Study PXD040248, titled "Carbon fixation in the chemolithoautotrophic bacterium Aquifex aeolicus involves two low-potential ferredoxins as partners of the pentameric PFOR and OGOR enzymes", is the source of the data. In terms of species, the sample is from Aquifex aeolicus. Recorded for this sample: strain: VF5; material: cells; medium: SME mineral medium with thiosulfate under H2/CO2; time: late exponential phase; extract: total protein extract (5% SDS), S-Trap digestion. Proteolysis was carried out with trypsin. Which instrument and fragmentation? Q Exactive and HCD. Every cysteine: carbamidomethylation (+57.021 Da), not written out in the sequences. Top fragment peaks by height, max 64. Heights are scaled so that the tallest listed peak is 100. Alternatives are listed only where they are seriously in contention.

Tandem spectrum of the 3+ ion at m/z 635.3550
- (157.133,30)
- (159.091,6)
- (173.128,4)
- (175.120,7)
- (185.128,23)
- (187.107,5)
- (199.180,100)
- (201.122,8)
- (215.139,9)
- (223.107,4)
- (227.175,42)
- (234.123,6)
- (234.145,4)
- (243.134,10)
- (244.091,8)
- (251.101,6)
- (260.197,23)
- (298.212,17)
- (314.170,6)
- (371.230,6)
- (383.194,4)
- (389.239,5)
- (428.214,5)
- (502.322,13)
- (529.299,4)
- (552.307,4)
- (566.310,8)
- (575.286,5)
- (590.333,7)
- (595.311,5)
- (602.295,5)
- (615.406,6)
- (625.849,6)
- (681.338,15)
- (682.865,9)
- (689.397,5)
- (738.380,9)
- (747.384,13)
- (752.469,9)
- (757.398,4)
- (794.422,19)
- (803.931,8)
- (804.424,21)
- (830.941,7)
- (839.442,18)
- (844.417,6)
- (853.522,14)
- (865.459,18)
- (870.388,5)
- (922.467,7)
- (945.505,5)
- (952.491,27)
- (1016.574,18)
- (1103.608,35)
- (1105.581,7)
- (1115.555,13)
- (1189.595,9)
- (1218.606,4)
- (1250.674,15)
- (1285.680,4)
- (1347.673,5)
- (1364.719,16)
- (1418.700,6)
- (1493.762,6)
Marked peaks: 260.20 -> y2 | 389.24 -> y3 | 502.32 -> y4 | 615.41 -> y5 | 752.47 -> y6 | 853.52 -> y7 | 1016.57 -> y8 | 1103.61 -> y9 | 552.31 -> y9++ | 1250.67 -> y10 | 625.85 -> y10++ | 1364.72 -> y11 | 682.87 -> y11++ | 1493.76 -> y12 | 747.38 -> y12++ | 803.93 -> y13++ | 839.44 -> y14++ | 227.18 -> b2 | 298.21 -> b3 | 371.23 -> y3-H2O | 738.38 -> y12-H2O++ | 830.94 -> y14-NH3++ | 199.18 -> a2 | 157.13 -> internal IA-CO | 185.13 -> internal IA | 215.14 -> internal LE-CO | 223.11 -> internal SY-CO | 243.13 -> internal LE | 244.09 -> internal EN | 251.10 -> internal SY | 314.17 -> internal ALE | 428.21 -> internal ALEN
Sequences that fit:
  LIALENFSYTHILELK [high, 99%]
Mods: none | Molecular formula: C90H142N20O25 | Mass error: -1.2 ppm | Matched intensity: 66% | Bond coverage: 13 of 15 | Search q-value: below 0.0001 | Precursor neutral mass: 1903.043 Da | Residues the ladder does not order: L15-K16
Further peaks fit a co-eluting peptide: GVYSAIDFLMR (2+), giving 175.12 -> y1 | 566.31 -> y4 | 681.34 -> y5 | 794.42 -> y6 | 865.46 -> y7 | 952.49 -> y8 | 1115.56 -> y9